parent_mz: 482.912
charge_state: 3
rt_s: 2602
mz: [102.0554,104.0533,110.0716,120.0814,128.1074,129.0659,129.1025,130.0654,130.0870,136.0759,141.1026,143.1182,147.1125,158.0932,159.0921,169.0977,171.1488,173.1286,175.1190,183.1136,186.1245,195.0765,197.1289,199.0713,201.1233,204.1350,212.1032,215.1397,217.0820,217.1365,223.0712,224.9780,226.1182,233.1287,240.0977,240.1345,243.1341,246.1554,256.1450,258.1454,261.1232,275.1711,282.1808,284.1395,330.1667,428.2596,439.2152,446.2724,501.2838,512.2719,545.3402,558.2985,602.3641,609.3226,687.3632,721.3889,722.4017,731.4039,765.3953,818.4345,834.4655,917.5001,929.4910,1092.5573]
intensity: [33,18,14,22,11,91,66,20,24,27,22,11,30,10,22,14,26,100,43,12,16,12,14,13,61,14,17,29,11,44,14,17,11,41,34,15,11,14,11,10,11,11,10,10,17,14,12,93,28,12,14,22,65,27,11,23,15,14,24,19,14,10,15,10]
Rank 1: EQPYGK(+57.02)WPWAK (more likely than not)
Observed mass: 1445.714 Da
Assigned peaks:
* 102.0554 = a1
* 129.1025 = y1-H2O
* 130.0870 = y1-NH3
* 136.0759 = imm(Y)
* 147.1125 = y1
* 159.0921 = imm(W)
* 201.1233 = y2-NH3
* 240.0977 = b2-H2O
* 501.2838 = y4
* 687.3632 = y5
* 929.4910 = y7
* 1092.5573 = y8

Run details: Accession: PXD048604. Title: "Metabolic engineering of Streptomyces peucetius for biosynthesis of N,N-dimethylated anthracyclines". Origin (species): Streptomyces peucetius subsp. caesius. Enzymatic digestion was performed using trypsin. The peptide ions were fragmented by HCD; the mass spectrometer was Q Exactive HF.